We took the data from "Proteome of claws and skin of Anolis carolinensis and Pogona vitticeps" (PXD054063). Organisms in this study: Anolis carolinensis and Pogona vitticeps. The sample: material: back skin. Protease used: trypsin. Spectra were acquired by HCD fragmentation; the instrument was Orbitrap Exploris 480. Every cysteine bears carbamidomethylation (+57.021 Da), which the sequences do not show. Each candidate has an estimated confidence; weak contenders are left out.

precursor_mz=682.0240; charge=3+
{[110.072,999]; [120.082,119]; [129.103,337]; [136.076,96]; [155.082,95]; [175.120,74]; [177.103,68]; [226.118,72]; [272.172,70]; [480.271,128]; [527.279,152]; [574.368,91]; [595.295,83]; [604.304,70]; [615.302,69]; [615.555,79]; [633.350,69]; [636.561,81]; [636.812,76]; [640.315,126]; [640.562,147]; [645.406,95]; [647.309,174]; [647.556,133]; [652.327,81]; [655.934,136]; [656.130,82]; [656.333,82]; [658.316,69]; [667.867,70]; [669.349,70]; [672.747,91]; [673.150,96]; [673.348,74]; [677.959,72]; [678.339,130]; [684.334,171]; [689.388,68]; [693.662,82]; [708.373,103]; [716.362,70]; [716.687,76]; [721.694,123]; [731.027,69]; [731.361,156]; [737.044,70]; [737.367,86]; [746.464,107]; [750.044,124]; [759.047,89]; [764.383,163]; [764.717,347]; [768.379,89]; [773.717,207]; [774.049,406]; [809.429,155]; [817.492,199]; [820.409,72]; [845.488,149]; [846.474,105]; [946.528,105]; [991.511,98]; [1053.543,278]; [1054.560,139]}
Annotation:
immonium H: 110.072
y9: 1053.543
y11-NH3(2+): 647.309
y7: 809.429
y9(2+): 527.279
y4: 480.271
immonium F: 120.082
y6: 708.373
b8: 991.511
immonium Y: 136.076
y5: 595.295
y1: 175.120
y2: 272.172
Peptide: KYEVLTQEPFTLDHAPR (high, 99%)
PTMs: none | Formula: C93H142N24O28 | Error: +3.7 ppm | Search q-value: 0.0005 | Taxon: Pogona vitticeps | Observed mass: 2043.050 Da